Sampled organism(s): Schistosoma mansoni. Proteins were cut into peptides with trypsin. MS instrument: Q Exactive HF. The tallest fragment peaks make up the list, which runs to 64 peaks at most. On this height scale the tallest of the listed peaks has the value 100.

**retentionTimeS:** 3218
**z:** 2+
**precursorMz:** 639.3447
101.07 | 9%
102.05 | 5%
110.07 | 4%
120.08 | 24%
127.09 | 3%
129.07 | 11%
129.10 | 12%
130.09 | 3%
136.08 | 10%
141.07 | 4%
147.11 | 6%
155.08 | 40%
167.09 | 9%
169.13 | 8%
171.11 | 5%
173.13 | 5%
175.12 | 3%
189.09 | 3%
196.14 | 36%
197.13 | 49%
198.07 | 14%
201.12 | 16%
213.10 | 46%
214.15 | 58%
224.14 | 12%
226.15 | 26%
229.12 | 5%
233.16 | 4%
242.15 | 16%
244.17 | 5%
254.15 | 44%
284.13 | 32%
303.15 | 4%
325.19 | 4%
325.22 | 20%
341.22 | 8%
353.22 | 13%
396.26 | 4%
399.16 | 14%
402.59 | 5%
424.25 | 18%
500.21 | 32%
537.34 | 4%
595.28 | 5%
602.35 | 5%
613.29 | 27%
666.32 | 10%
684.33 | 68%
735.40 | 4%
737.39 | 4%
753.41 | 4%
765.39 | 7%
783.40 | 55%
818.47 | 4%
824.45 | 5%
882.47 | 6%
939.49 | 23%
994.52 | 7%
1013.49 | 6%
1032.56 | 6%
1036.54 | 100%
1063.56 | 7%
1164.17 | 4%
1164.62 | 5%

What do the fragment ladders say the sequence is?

Precursor record: m/z 639.3447 | charge 2+ | neutral mass 1276.675 Da.

y series, read from the C-terminus, beginning at water plus a proton (19.018):
y1 213.10: +194.08 = H(+57.02)
y2 284.13: +71.03 = A
y3 399.16: +115.03 = D
y4 500.21: +101.05 = T
y5 613.29: +113.08 = L/I
y6 684.33: +71.04 = A
y7 783.40: +99.07 = V
y8 882.47: +99.07 = V
y9 939.49: +57.02 = G
y10 1036.54: +97.05 = P
Remaining mass between the last y ion and MH+: 241.14 = maybe L/I + Q; order not shown

Reading, N- to C-terminus: <241.14>PGVVALTDAH[+57.0215] (unresolved stretches are given as masses). I and L are not distinguished.

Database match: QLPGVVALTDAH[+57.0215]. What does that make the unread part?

241.14 = QL (calculated 241.143)
The peptide's calculated mass is 1276.678 Da.

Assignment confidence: 90%
Ions assigned:
  1036.54 y10
  684.33 y6
  214.15 a2
  783.40 y7
  213.10 y1
  254.15 internal PGV
  155.08 internal PG
  284.13 y2
  500.21 y4
  613.29 y5
  939.49 y9
  424.25 internal PGVVA
  242.15 b2
  399.16 y3
  353.22 internal PGVV
  224.14 b2-H2O
  666.32 y6-H2O
  101.07 a1
  765.39 y7-H2O
  882.47 y8
  171.11 internal VA
  595.28 y5-H2O
  110.07 Imm-H
  537.34 internal PGVVAL
  127.09 internal PG-CO